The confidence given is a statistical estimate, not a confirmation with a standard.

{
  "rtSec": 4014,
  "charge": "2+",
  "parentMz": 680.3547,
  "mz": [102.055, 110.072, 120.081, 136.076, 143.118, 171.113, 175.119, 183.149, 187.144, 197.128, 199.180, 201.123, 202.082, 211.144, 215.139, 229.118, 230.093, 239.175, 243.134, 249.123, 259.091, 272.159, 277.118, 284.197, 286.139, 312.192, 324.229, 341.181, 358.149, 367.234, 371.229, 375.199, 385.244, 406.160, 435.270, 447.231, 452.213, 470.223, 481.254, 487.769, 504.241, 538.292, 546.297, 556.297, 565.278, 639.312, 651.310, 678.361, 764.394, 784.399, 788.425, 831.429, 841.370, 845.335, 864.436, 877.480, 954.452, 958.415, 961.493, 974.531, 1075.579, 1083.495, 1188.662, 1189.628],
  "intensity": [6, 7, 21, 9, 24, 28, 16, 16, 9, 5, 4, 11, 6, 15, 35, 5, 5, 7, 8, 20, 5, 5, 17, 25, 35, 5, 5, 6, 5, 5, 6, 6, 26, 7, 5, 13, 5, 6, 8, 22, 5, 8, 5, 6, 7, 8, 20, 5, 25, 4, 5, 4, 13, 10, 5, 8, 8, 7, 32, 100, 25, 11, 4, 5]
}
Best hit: VADLPWLASMTR, probability 90%
Mods: none
Molecular formula: C61H98N16O17S
Mass error: -5.0 ppm
Intensity explained: 20%
Bond coverage: 7 of 11
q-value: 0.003
Stretches of unproven order: V1-A2, A8-T11
Peaks accounted for: 143.118 a2; 171.113 b2; 175.119 y1; 286.139 b3; 481.254 y8^2; 565.278 y5; 678.361 y6; 864.436 y7; 961.493 y8
Probably co-isolated: GLITPIIFEAER (2+), giving 284.197 b3; 375.199 y3; 385.244 b4; 504.241 y4; 651.310 y5; 764.394 y6; 877.480 y7; 974.531 y8; 1075.579 y9; 1188.662 y10

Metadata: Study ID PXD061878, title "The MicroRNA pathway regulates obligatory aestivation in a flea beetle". The specimen is from Psylliodes chrysocephalus. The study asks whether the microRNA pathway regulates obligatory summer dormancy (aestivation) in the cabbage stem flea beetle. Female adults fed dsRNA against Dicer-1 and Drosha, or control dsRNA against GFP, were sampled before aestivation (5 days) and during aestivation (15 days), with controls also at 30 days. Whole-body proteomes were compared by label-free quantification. Recorded for this sample: material: whole body, adult females (pool of 4). Protein cleavage by trypsin. MS instrument: Q Exactive | fragmentation: HCD.